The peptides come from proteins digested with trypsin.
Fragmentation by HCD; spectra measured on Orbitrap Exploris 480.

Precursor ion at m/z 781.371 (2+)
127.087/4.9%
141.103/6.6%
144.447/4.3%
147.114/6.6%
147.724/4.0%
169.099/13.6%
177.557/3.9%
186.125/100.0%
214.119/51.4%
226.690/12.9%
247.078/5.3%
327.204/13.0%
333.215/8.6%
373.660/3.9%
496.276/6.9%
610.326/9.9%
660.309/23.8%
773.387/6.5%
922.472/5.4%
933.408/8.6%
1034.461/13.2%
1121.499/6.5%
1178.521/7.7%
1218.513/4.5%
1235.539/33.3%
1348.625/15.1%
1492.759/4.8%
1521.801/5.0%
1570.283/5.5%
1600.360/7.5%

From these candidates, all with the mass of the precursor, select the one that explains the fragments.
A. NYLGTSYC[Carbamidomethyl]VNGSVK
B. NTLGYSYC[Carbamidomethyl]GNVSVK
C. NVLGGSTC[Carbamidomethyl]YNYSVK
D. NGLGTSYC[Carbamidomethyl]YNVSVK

C - NVLGGSTC[Carbamidomethyl]YNYSVK. Matches among the b and y ions: 2 for A, 2 for B, 13 for C and 2 for D.

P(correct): 99%
Fragment matches: a(2) (186.125); b(2) (214.119); y(11) (1235.539); y(12) (1348.625); y(8) (1034.461); b(3) (327.204); y(5) (610.326); y(7) (933.408); y(3) (333.215); y(10) (1178.521); y(4) (496.276); y(1) (147.114); y(6) (773.387); y(9) (1121.499); y(11)-NH3 (1218.513)